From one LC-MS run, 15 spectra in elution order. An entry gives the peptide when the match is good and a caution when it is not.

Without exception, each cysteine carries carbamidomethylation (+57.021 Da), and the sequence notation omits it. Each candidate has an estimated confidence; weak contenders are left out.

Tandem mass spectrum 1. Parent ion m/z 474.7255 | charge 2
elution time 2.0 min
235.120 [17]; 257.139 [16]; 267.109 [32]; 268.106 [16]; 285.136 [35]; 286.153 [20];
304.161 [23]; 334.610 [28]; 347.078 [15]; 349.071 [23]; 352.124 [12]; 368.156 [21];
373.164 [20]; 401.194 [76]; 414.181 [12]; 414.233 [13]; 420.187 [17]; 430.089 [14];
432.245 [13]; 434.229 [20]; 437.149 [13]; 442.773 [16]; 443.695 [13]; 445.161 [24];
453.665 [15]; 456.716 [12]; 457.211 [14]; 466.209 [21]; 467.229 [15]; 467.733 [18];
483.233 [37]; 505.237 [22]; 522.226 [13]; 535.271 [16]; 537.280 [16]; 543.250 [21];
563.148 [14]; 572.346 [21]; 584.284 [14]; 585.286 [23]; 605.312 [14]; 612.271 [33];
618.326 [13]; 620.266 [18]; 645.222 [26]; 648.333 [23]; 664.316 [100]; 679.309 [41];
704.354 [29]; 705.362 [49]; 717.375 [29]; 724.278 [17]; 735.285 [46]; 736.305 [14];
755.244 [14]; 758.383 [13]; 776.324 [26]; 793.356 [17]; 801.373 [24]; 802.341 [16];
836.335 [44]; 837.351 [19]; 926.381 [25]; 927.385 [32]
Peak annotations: y4 434.229; y5 +T 535.271; y6 +E 664.316; y7 +H 801.373; y7^2 401.194; b2 +FH 285.136; b3 +E 414.181; b7 802.341; a2 257.139; precursor-NH3^2 466.209; int. HET 368.156
First choice: FHETATDK
Reliability: leaning, 70%
Other contenders: something unlisted [doubtful, 30%]

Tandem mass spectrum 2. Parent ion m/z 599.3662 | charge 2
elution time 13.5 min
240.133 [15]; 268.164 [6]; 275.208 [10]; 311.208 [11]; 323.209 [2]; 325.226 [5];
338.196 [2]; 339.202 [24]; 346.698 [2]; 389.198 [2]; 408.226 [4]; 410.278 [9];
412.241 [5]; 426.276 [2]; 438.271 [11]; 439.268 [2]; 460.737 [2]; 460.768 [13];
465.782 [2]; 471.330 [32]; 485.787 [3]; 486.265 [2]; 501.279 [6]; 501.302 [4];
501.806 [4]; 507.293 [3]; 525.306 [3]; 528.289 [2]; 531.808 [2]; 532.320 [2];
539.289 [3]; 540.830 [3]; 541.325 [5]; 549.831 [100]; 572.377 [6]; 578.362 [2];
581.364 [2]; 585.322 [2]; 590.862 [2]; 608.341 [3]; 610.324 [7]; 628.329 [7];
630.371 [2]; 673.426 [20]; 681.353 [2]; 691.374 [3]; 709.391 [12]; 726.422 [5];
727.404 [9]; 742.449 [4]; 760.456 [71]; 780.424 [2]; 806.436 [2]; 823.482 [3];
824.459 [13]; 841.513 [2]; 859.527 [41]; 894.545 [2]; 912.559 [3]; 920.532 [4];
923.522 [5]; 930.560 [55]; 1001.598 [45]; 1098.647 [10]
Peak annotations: y7 760.456; y8 +V 859.527; y9 +A 930.560; y9^2 465.782; y10 +A 1001.598; y10^2 501.302; y11 +P 1098.647; y11^2 549.831; b3 +VPA 268.164; b4 +A 339.202; b5 +V 438.271; y7-H2O 742.449; y8-H2O 841.513; y9-H2O 912.559; y11-H2O^2 540.830; a4 311.208; a5 410.278; int. PAA 240.133; y10^2 iso1 501.806
First choice: VPAAVGTQIITK
Reliability: fairly confident, 90%
Other contenders: none
Intensity explained: 65%
Bonds covered: 5 of 11
Order taken from the database: G6-K12

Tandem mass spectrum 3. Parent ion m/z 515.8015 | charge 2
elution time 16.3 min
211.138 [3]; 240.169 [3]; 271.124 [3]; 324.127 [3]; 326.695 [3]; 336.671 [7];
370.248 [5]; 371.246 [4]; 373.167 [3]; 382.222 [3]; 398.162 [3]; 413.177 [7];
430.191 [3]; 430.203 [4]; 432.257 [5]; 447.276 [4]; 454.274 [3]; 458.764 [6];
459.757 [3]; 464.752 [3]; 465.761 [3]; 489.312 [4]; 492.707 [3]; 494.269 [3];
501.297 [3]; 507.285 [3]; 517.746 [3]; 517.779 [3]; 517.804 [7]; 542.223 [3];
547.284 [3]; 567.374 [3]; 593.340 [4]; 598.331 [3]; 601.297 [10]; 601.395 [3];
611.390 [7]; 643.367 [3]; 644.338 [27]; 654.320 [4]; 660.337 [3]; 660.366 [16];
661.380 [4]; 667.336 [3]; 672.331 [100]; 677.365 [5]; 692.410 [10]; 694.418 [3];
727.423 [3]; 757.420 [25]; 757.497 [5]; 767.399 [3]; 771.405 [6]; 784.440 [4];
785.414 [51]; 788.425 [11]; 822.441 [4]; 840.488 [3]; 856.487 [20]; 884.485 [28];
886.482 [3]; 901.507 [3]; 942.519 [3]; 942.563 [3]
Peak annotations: y5 601.395; y6 +R 757.497; b4 430.203; b6 +IE 672.331; b6^2 336.671; b7 +I 785.414; b8 +V 884.485; y6-H2O^2 370.248; y8-NH3 942.519; b4-NH3 413.177; b6-H2O 654.320; b7-H2O 767.399; a6 644.338; a7 757.420; a8 856.487; precursor-NH3^2 507.285
First choice: ASDRIEIVK
Reliability: leaning, 70%
Other contenders: something unlisted [doubtful, 30%]

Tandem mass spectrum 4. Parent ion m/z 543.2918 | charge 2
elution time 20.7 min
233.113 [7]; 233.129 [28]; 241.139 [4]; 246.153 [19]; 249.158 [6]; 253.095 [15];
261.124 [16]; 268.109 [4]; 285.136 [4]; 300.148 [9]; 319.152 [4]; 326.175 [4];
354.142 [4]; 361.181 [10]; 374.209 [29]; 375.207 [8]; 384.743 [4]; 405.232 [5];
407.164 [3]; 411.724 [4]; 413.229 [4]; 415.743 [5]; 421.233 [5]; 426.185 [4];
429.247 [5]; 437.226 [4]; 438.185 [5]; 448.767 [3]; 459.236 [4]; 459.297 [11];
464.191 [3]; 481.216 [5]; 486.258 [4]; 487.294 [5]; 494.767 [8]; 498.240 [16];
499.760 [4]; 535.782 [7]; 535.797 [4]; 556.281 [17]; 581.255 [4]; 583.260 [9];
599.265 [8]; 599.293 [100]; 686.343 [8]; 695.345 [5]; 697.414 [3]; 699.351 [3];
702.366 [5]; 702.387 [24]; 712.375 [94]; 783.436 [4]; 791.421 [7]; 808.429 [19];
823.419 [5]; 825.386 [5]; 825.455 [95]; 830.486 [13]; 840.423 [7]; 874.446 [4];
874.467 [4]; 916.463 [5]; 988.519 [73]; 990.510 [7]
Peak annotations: nothing assigned
First choice: unassigned

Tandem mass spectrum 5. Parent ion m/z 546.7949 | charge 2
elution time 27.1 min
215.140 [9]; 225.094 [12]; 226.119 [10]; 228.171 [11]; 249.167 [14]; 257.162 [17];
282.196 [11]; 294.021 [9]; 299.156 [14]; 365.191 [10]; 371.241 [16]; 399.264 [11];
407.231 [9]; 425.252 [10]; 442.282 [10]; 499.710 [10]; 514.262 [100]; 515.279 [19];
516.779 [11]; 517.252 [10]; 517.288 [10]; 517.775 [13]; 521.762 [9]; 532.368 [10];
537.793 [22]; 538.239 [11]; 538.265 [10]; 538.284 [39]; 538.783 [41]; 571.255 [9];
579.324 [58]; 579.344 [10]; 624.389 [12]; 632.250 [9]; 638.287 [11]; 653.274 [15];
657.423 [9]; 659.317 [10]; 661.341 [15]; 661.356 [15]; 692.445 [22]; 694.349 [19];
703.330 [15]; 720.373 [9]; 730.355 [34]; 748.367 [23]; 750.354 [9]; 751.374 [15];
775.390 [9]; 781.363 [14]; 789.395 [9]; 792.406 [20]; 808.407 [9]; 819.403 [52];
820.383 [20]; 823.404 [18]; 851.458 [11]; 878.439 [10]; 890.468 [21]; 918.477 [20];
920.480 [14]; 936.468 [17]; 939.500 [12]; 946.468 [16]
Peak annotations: y5 579.324; y6 +D 694.349; y7 +E 823.404; y8 +L 936.468; b4 514.262; b5 +F 661.341; b6 +S 748.367; b7 +A 819.403; b8 +V 918.477; y2-NH3 257.162; b6-H2O 730.355; a3 371.241; a6 720.373; precursor-H2O^2 537.793; precursor-NH3^2 538.284; precursor-NH3^2 iso1 538.783
First choice: RLEDFSAVR
Reliability: confident, 99%
Other contenders: none
Intensity explained: 46%
Bonds covered: 8 of 8
Order taken from the database: none

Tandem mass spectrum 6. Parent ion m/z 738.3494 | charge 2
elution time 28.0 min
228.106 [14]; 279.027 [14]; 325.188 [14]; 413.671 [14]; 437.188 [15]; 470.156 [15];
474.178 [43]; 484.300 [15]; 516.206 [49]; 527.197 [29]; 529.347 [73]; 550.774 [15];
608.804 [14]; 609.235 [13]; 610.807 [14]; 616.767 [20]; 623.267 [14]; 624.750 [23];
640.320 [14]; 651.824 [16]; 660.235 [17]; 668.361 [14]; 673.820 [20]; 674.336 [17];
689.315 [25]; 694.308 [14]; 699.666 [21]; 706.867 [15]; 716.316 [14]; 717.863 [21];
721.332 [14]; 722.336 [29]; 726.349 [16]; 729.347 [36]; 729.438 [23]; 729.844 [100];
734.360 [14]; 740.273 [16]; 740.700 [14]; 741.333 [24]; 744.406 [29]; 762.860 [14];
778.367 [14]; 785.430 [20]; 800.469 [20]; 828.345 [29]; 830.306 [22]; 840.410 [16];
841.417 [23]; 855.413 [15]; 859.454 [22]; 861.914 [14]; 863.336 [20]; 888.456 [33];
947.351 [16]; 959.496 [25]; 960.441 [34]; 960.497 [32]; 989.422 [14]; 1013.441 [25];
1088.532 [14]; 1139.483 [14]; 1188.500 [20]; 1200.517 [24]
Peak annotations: y5 529.347; y7 +AE 729.438; y8 +A 800.469; y9 +C 960.497; y12^2 +RDD 673.820; b4 516.206; b8 947.351; b8^2 474.178; b11 +AAV 1188.500; precursor-H2O^2 729.347; precursor-NH3^2 729.844
First choice: ERDDCAAEAAVLR
Reliability: leaning, 65%
Other contenders: something unlisted [doubtful, 35%]

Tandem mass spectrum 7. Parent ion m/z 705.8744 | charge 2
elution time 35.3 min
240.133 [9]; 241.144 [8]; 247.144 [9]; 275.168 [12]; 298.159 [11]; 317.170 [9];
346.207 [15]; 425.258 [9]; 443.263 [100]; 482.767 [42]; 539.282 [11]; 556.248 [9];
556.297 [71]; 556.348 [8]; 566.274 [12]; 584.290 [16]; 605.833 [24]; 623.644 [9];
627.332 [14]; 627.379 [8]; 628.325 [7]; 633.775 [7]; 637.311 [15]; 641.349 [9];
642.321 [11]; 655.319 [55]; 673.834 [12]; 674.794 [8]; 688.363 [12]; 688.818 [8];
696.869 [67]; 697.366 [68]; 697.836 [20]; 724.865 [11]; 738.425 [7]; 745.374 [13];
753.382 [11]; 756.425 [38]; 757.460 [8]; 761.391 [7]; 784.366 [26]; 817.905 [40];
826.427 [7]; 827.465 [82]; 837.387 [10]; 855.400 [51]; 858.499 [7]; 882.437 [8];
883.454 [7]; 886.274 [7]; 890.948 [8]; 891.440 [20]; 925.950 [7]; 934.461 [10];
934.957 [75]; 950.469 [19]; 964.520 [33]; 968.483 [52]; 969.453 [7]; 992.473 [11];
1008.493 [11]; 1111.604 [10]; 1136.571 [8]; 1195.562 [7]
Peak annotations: y5 655.319; y6 +E 784.366; y7 +A 855.400; y8 +L 968.483; b4 443.263; b5 +L 556.348; b6 +A 627.379; b7 +E 756.425; y5-H2O 637.311; y7-H2O 837.387; y8-H2O 950.469; b7-H2O 738.425; precursor-H2O^2 696.869; precursor-NH3^2 697.366
First choice: VKQSLAEHQQDK
Reliability: tentative, 45%
Other contenders: something unlisted [tentative, 55%]

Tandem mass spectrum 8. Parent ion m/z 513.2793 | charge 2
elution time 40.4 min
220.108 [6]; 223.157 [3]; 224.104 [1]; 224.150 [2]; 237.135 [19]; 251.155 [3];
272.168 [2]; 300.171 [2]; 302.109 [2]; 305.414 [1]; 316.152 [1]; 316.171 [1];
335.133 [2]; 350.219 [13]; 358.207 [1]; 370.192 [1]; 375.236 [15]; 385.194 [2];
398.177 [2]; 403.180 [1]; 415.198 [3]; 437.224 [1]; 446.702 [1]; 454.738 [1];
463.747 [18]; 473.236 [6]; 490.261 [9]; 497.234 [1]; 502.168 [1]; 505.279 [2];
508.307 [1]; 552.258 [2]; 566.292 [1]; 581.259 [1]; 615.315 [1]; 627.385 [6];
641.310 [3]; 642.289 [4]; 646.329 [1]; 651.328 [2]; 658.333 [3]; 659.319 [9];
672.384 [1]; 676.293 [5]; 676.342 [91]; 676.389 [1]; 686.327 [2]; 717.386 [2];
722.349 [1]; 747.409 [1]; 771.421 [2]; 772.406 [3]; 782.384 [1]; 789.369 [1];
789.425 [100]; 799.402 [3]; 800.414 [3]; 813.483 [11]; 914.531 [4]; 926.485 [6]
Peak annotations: y3 +LSR 375.236; y4 +D 490.261; y5 +W 676.342; y6 +I 789.425; y7 +H 926.485; y7^2 463.747; b2 +VH 237.135; b3 +I 350.219; b5 +WD 651.328; y3-NH3 358.207; y4-NH3 473.236; y5-H2O 658.333; y5-NH3 659.319; y6-H2O 771.421; y6-NH3 772.406; y7-H2O^2 454.738; int. IW 300.171; int. DLS 316.152; int. IWD 415.198; int. HIWD 552.258
First choice: VHIWDLSR
Reliability: fairly confident, 90%
Other contenders: none
Intensity explained: 77%
Bonds covered: 5 of 7
Order taken from the database: L6-R8

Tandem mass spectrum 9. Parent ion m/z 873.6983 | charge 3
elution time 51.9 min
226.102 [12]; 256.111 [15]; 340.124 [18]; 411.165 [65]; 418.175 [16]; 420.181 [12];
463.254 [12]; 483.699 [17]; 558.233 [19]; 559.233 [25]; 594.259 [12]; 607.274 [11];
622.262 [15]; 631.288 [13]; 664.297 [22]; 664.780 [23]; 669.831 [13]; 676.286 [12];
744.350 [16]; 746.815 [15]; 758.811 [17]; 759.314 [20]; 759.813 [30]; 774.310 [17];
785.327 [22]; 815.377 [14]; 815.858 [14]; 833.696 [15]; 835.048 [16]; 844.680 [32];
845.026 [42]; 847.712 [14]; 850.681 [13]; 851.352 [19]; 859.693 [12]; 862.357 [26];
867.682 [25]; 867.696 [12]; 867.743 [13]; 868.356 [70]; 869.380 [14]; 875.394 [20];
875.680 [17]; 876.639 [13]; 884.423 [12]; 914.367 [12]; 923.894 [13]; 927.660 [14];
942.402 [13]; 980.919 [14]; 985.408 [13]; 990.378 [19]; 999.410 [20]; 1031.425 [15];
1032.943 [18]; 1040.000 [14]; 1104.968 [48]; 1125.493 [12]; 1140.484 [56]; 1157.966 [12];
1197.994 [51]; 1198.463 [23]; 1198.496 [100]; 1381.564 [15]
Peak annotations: nothing assigned
First choice: no peptide assigned

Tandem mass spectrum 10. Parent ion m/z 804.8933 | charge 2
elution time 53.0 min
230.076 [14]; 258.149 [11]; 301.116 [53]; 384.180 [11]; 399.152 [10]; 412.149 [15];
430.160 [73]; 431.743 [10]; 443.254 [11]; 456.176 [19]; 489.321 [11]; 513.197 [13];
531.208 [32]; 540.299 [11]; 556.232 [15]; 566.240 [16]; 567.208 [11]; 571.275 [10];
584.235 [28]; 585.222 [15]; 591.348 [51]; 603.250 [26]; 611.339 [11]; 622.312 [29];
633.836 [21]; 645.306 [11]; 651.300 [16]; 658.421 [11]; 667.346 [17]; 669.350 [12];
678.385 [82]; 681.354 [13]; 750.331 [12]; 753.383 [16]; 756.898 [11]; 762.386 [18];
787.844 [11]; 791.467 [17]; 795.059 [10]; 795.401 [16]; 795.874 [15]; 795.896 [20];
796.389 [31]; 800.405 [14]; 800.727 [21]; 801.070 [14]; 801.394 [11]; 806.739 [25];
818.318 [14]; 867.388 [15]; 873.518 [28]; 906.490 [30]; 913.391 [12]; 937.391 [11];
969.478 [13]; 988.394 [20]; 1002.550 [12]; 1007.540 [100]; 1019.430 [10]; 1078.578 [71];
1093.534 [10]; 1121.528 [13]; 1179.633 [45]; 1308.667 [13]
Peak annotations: y5 591.348; y10 1078.578; y11 +T 1179.633; y12 +E 1308.667; b2 +ND 230.076; b3 +A 301.116; b4 +E 430.160; b5 +T 531.208; y13-H2O^2 681.354; b4-H2O 412.149; b5-H2O 513.197; precursor-H2O^2 795.896; precursor-NH3^2 796.389
First choice: NDAETTTDVAPSFIK
Reliability: leaning, 80%
Other contenders: something unlisted [doubtful, 20%]

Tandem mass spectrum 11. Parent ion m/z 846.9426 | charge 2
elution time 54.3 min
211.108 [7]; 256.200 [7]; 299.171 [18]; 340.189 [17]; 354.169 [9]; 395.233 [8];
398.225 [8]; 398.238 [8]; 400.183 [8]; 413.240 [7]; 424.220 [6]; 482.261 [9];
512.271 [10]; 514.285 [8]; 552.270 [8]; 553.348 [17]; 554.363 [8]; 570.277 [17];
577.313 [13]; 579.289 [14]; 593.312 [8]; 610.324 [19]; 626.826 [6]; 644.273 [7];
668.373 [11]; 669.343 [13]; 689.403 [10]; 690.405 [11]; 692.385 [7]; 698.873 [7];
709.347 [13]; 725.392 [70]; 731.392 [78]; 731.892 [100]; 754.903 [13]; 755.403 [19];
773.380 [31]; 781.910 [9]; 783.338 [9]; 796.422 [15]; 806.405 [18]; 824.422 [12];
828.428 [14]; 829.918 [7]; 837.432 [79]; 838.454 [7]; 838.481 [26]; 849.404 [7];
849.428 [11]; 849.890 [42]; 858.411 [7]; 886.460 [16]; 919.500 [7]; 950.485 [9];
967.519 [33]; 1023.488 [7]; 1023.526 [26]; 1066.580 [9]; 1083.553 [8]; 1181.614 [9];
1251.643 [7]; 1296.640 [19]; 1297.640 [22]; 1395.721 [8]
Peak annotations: nothing assigned
First choice: no peptide assigned

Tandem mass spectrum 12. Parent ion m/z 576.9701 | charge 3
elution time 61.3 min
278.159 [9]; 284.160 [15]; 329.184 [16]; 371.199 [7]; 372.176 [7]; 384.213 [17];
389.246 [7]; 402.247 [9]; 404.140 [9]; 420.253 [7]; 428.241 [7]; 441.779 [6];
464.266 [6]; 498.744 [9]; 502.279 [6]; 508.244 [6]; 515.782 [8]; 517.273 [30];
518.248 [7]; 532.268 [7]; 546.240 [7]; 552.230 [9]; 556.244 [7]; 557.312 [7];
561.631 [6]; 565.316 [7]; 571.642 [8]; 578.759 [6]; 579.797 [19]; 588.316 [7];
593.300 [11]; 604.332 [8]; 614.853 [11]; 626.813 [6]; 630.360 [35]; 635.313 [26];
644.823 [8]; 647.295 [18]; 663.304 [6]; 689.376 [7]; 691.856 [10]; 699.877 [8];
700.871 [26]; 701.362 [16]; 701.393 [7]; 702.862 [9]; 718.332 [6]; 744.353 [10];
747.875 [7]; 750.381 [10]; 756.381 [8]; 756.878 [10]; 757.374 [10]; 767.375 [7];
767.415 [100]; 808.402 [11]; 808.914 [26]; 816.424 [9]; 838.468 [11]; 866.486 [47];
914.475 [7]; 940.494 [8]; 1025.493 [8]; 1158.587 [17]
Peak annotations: nothing assigned
First choice: none found

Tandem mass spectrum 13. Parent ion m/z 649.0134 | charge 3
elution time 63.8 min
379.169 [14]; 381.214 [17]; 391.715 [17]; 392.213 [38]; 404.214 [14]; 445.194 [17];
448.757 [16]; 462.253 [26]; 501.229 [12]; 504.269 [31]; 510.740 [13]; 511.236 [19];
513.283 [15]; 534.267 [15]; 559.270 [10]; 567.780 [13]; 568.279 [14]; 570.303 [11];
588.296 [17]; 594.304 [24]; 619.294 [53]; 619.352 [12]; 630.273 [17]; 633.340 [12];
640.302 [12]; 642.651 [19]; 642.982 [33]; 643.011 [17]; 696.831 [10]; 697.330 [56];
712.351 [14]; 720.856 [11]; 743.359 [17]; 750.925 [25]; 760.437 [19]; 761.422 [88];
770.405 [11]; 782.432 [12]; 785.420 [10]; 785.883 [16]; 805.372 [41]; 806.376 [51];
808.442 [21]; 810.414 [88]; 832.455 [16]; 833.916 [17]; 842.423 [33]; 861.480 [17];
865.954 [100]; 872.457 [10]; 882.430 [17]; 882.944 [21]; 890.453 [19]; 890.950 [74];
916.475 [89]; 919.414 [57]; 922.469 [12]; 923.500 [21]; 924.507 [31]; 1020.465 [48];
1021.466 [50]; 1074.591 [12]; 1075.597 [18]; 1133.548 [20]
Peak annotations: nothing assigned
First choice: unassigned
Part of the spectrum fits: YPIEHGIITNWDDIEK/3 at m/z 648.32, with y4 504.269; y5 619.294; b6 697.330; y6 805.372; b7 810.414; y7 919.414; b8 923.500; y8 1020.465; y9 1133.548

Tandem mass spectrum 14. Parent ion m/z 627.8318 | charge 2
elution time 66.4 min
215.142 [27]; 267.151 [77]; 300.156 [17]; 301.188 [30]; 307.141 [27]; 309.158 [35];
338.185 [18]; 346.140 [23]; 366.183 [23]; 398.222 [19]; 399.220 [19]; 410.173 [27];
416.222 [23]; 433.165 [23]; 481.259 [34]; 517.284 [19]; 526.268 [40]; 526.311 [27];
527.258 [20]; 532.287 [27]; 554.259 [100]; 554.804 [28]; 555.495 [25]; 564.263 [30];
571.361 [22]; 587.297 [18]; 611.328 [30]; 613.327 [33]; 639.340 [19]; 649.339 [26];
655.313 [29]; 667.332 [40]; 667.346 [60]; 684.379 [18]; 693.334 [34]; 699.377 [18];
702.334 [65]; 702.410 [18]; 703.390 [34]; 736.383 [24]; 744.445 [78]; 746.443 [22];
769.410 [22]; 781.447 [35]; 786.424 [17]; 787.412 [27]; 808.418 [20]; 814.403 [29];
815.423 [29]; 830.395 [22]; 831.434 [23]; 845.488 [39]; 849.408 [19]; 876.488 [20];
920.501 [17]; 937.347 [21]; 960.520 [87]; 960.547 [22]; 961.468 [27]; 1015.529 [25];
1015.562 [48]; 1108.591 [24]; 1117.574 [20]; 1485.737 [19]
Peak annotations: y6 744.445; y7 +T 845.488; y8 +D 960.520; b3 +FFD 410.173; b6-H2O 693.334; b7-H2O 830.395; a2 267.151; int. SLH 338.185; int. HLF 398.222
First choice: FFDTSLHLFK
Reliability: leaning, 75%
Other contenders: something unlisted [doubtful, 25%]

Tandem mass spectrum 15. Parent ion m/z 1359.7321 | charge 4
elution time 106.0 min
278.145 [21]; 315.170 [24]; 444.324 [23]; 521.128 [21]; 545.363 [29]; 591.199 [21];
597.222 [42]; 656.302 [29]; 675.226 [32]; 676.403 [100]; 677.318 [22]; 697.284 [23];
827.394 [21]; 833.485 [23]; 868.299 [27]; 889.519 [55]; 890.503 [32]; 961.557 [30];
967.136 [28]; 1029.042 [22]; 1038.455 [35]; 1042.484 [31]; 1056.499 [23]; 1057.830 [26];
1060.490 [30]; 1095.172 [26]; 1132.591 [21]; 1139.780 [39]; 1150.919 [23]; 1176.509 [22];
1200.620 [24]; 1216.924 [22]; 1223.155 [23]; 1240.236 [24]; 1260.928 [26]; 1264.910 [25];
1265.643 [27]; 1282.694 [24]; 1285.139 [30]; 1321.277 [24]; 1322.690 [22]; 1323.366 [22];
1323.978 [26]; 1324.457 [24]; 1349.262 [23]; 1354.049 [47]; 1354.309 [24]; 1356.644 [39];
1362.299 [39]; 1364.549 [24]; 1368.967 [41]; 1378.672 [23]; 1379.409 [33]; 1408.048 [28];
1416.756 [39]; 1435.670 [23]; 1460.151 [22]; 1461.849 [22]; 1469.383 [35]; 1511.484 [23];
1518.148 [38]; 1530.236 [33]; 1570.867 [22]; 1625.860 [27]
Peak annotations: nothing assigned
First choice: none found

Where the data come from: The analysed material came from Adineta vaga. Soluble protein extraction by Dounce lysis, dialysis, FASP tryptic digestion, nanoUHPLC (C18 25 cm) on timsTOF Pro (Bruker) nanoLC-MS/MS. Experimental condition: material: whole animal soluble protein extract. The sample was digested using trypsin. The instrument was timsTOF Pro.